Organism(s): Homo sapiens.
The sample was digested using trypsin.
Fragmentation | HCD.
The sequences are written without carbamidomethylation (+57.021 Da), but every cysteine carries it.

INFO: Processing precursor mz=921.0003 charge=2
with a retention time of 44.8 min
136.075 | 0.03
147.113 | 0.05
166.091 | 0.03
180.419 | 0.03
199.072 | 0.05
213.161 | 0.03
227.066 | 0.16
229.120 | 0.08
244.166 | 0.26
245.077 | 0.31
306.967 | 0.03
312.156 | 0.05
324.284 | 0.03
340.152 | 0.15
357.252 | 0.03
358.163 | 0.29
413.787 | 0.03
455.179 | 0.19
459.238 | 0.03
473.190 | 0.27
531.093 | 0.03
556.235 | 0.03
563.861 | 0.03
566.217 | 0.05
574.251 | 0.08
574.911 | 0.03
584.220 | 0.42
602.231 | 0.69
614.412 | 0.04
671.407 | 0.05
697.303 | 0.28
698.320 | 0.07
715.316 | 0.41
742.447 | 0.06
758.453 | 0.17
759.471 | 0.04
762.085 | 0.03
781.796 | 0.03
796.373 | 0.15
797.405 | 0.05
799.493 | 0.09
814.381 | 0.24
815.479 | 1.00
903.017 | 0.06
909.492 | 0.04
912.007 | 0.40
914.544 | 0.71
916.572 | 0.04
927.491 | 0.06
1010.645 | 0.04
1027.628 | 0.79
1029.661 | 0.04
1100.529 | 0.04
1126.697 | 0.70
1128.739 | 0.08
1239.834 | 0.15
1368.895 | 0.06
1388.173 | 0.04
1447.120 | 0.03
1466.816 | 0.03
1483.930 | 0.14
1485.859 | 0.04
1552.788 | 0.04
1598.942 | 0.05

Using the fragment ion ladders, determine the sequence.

Precursor m/z = 921.0003, charge = 2+, neutral mass = 1839.986 Da.

The y series is read from the C-terminus and starts from water plus a proton (19.018):
y1 147.113: +128.095 = K
y2 244.166: +97.053 = P
y3 357.252: +113.086 = L/I
y 758.453: +401.201 = residues not identified by this step
y 815.479: +57.026 = G
y 914.544: +99.065 = V
y 1027.628: +113.084 = L/I
y 1126.697: +99.069 = V
From the final y ion to the full peptide (MH+): 714.30 = residues not identified by this step

Reading the b ions from the N-terminus, with a proton (1.007) as the start:
b2 245.077: +244.070 = a gap that could be D + E, or M(+15.99) + P
b3 358.163: +113.086 = L/I
b4 473.190: +115.027 = D
b5 602.231: +129.041 = E
b6 715.316: +113.085 = L/I
b7 814.381: +99.065 = V

Partial sequence: [244.070 Da]LDELVLVG[401.201 Da]LPK. Read L as L or I.

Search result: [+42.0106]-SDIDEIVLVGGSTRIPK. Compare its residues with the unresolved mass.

244.070 Da is [+42.0106]-SD, whose residues add up to 244.070.
401.201 Da is GSTR, whose residues add up to 401.202.
Peptide mass: 1839.994 Da (calculated).

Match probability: 0.99
Marked peaks: 147.113 -> y1+, 213.161 -> int. IV, 227.066 -> b2-H2O+, 229.120 -> int. DI, 244.166 -> y2+, 245.077 -> b2+, 340.152 -> b3-H2O+, 357.252 -> y3+, 358.163 -> b3+, 455.179 -> b4-H2O+, 473.190 -> b4+, 584.220 -> b5-H2O+, 602.231 -> b5+, 697.303 -> b6-H2O+, 715.316 -> b6+, 758.453 -> y7+, 796.373 -> b7-H2O+, 814.381 -> b7+, 815.479 -> y8+, 912.007 -> precursor-H2O++, 914.544 -> y9+, 1027.628 -> y10+, 1126.697 -> y11+, 1466.816 -> y14-NH3+